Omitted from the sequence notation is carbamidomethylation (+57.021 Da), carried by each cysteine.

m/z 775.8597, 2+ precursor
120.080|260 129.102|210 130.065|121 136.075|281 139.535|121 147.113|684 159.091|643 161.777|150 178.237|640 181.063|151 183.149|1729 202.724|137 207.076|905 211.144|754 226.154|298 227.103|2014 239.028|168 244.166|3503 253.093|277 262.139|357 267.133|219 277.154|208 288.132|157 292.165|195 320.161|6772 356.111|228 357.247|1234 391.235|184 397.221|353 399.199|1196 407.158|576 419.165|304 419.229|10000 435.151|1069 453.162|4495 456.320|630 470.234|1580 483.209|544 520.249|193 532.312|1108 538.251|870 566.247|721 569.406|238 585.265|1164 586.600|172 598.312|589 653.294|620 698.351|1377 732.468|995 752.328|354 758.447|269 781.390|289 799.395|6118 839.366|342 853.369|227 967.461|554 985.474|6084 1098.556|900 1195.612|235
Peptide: [Gln->pyro-Glu]-QDEPLWTLDAHDK (99%)
Modified residues: cyclisation to pyroglutamate on the N-terminus; Chemical formula: C69H99N17O24; Calculated mass: 1549.7049 Da; Matched intensity: 53%; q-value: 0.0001; Source protein: Periodic tryptophan protein 1 homolog (LOC113492936, A0A7E5VDU5); Observed mass: 1549.705 Da
Interpreted peaks: 147.113: y1, 262.139: y2, 399.199: y3, 470.234: y4, 585.265: y5, 698.351: y6, 799.395: y7, 985.474: y8, 1098.556: y9, 1195.612: y10, 598.312: y10^2, 356.111: b3, 453.162: b4, 566.247: b5, 752.328: b6, 853.369: b7, 129.102: y1-H2O, 781.390: y7-H2O, 967.461: y8-H2O, 435.151: b4-H2O, 538.251: a5, 183.149: internal-PL-CO, 211.144: internal-PL, 227.103: internal-EP, 253.093: internal-HD, 288.132: internal-WT, 397.221: internal-PLW, 159.091: imm W

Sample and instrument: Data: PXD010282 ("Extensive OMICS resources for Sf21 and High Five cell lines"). The study covers Spodoptera frugiperda and Trichoplusia ni. Recorded for this sample: strain: High Five; material: cells; extract: tryptic peptides, high pH reversed-phase prefractionated; method: MaxQuant Andromeda peak list, HCD FTMS. The enzyme used for digestion was trypsin. Charge deconvolution was applied to those fragments whose charge was readable.